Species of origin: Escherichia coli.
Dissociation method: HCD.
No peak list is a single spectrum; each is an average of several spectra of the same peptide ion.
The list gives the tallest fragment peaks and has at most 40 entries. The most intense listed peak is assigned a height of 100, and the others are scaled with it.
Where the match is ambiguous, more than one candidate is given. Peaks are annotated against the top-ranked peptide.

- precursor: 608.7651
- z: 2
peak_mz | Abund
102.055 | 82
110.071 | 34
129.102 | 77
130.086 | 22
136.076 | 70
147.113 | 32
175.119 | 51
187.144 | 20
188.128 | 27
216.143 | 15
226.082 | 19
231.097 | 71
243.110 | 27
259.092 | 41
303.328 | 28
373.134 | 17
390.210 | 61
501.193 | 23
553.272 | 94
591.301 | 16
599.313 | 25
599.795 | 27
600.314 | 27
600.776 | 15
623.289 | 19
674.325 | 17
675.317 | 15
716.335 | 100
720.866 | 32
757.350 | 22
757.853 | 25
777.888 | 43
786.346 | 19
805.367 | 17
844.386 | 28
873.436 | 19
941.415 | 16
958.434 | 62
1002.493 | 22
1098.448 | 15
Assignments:
175.119 y1 +R
390.210 y4 +GTG
553.272 y5 +Y
716.335 y6 +Y
844.386 y7 +Q
958.434 y8 +N
259.092 b2 +(cm)-AE
373.134 b3 +N
501.193 b4 +Q
941.415 y8-NH3
102.055 a1
231.097 a2
243.110 internal NQ
136.076 imm. Y
Peptide: (cm)-AENQYYGTGR
Confidence: 0.99
Theoretical neutral mass: 1215.5156 Da | Share of listed intensity explained: 53%